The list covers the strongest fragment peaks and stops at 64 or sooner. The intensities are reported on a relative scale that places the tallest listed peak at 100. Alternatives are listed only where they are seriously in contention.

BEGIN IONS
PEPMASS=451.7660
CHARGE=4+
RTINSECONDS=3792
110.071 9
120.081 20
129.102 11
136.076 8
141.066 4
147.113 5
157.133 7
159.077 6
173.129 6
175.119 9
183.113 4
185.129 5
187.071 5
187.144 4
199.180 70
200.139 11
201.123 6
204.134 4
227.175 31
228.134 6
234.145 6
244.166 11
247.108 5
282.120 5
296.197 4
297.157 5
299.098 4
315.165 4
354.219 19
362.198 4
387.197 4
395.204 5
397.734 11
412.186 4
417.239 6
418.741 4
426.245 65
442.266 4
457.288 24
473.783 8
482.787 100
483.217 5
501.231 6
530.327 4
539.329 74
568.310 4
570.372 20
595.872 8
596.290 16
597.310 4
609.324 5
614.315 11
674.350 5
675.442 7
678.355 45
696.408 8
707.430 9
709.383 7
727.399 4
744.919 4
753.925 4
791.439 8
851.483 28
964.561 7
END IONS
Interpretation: ILADGGSIIIGSHLGRPK (high)
PTMs: none
Molecular formula: C80H138N24O23
Theoretical neutral mass: 1803.0367 Da
Precursor error: -1.0 ppm
Explained intensity: 74%
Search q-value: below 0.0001
Residues whose order the peaks leave open: G5-S7, G15-R16
Ion assignments: H immonium at 110.071; y1-H2O at 129.102; y1 at 147.113; internal-LA-CO at 157.133; internal-AD-CO at 159.077; internal-SI-CO at 173.129; internal-SI-H2O at 183.113; internal-LA at 185.129; internal-AD at 187.071; a2 at 199.180; internal-SI at 201.123; b2 at 227.175; y2 at 244.166; internal-GSH at 282.120; internal-GGSI at 315.165; y6²⁺ at 354.219; internal-IGSH at 395.204; y7²⁺ at 397.734; y8-H2O²⁺ at 417.239; y8²⁺ at 426.245; y4 at 457.288; y9-H2O²⁺ at 473.783; y9²⁺ at 482.787; y10-H2O²⁺ at 530.327; y10²⁺ at 539.329; y5 at 570.372; y11²⁺ at 595.872; b7 at 614.315; y14²⁺ at 696.408; y6 at 707.430; b8-H2O at 709.383; b8 at 727.399; y15-H2O²⁺ at 744.919; y15²⁺ at 753.925; y8 at 851.483; y9 at 964.561

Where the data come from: Pellets and lyophilized supernatants were lysed in SDS/TEAB, reduced with DTT, alkylated with IAA and trypsin-digested on S-Trap columns. 1D nanoLC-MS/MS ran on a 75 cm C18 column with a 140 min gradient on an Orbitrap Exploris 480, top-15 DDA. Digestion of the proteins employed trypsin. MS instrument: Orbitrap Exploris 480 | fragmentation: HCD.